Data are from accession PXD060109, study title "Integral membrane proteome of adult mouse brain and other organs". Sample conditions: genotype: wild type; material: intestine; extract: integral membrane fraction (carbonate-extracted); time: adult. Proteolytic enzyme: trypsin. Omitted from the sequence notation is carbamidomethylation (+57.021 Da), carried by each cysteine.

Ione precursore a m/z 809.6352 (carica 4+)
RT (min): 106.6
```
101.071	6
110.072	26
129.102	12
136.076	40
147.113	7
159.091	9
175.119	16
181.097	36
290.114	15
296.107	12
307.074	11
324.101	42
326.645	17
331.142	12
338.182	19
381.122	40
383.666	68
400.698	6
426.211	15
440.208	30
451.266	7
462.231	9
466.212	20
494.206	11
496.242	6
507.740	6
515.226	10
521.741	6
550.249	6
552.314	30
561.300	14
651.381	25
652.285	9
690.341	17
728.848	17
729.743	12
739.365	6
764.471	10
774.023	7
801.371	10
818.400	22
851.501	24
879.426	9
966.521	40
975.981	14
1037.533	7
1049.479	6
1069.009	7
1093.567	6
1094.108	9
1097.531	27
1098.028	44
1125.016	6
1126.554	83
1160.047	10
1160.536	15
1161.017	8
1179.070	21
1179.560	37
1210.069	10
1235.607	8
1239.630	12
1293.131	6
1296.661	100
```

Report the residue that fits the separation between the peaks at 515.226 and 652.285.
The spacing of 137.059 matches histidine (H), whose residue mass is 137.059.

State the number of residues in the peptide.
A total of 27 residues.

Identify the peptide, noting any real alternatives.
HYDVHNLYGWSQTRPTYEAVQEVTGER (prob. 99%)

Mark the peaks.
ion	m/z
y(1)	175.119
y(3)^2+	181.097
y(4)	462.231
y(5)	561.300
y(6)	690.341
y(7)	818.400
y(17)^2+	975.981
y(18)^2+	1069.009
y(19)^2+	1097.531
y(20)^2+	1179.070
y(21)^2+	1235.607
b(4)	515.226
b(5)	652.285
b(5)^2+	326.645
b(6)^2+	383.666
b(7)^2+	440.208
b(8)^2+	521.741
b(9)^2+	550.249
b(13)^2+	801.371
b(19)^2+	1160.047
y(7)-H2O^2+	400.698
int(GWS)	331.142
Imm-Q	101.071
Imm-H	110.072
Imm-Y	136.076
Imm-W	159.091
y(19)^2+ M+1	1098.028
Another precursor seems to contribute: YCGLCDSIVTIYR, 2+, precursor 810.38. Ions: b(2) 324.101, y(2) 338.182, b(3) 381.122, y(3) 451.266, b(4) 494.206, y(4) 552.314, y(5) 651.381, y(6) 764.471, y(7) 851.501, y(8) 966.521, y(9) 1126.554, y(11) 1296.661